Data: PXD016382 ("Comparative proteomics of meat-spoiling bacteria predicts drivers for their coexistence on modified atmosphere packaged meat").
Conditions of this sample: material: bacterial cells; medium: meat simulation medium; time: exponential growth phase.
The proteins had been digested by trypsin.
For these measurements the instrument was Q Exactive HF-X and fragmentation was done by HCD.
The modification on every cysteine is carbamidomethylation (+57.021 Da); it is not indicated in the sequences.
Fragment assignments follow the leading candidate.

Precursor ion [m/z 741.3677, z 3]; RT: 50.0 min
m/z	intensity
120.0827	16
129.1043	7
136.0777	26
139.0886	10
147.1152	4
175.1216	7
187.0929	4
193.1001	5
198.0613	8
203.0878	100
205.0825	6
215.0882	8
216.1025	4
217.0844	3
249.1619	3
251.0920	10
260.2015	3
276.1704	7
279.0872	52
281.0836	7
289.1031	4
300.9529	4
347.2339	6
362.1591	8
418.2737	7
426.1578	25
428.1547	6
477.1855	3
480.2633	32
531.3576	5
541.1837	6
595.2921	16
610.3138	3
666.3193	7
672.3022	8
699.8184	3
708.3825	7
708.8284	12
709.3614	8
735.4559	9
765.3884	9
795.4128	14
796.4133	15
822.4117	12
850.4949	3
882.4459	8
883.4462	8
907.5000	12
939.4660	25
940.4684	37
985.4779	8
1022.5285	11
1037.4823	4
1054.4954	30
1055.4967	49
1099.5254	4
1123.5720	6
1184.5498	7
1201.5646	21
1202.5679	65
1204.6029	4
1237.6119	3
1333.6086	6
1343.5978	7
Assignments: y1 +K (147.1152), y2 +L (260.2015), y3 +S (347.2339), y4 +A (418.2737), y5 +I (531.3576), y7 +GF (735.4559), y9 +GD (907.5000), y10 +D (1022.5285), y11 +T (1123.5720), y12 +N (1237.6119), y18++ (939.4660), b6 (666.3193), b7 +V (765.3884), b8 +G (822.4117), b9 +Y (985.4779), b10 +N (1099.5254), y1-H2O (129.1043), y12-H2O++ (610.3138), imm(F) (120.0827), imm(Y) (136.0777)
Sequences that fit: {"KTDTGYVGYNTDGDGFIASLK": "99%"}
Mods: none
Chemical formula: C98H148N24O35
Mass error: +12.3 ppm
Share of listed intensity explained: 22%
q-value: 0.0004
Species: Brochothrix thermosphacta
Precursor neutral mass: 2221.081 Da
Order not shown by the fragments: K1-D3, T4-Y6, G13-D14, G15-F16
Likely co-fragmented peptide: M[Oxidation]MFDGSSIDGFTR, 2+, precursor 740.33. Ions: y1 (175.1216), y2 (276.1704), b2 (279.0872), b3 (426.1578), y4 (480.2633), b4 (541.1837), y5 (595.2921), y6 (708.3825), y7 (795.4128), y8 (882.4459), y10 (1054.4954), y11 (1201.5646)